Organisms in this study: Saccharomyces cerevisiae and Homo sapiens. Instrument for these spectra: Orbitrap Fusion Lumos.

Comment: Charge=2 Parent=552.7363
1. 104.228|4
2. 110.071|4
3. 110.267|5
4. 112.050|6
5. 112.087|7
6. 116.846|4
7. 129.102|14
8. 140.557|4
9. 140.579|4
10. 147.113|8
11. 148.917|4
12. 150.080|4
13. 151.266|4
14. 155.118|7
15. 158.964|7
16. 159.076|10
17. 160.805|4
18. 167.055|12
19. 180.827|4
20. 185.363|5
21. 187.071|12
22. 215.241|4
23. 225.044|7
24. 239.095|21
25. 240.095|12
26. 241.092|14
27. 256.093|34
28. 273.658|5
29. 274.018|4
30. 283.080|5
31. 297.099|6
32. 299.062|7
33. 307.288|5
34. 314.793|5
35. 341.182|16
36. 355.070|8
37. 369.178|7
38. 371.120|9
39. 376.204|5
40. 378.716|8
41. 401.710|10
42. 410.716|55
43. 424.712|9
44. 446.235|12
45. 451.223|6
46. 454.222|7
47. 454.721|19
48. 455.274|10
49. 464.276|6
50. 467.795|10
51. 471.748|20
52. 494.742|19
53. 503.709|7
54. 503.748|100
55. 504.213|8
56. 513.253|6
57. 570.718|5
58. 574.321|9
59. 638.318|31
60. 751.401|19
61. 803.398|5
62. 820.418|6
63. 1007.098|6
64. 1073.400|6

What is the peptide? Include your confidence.
DAS[Phospho]LSEM[Oxidation]KK
Confidence in the match: 99%
Alternative assignments: none close

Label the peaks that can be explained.
503.75 prec-H3PO4 2+ | 410.72 y7-H3PO4 2+ | 256.09 b3-H3PO4 | 638.32 y5 | 751.40 y6 | 129.10 y1-H2O | 187.07 b2 | 446.24 y8-H3PO4 2+ | 159.08 a2 | 574.32 y5-CH4SO | 147.11 y1 | 369.18 b4-H3PO4 | 820.42 y7-H3PO4 | 376.20 y6 2+

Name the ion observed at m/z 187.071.
Ion: b2. m/z: 187.071. Corresponds to the first 2 residues (DA), charge 1+.

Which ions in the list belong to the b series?
b2.

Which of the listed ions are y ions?
y1, y5 and y6.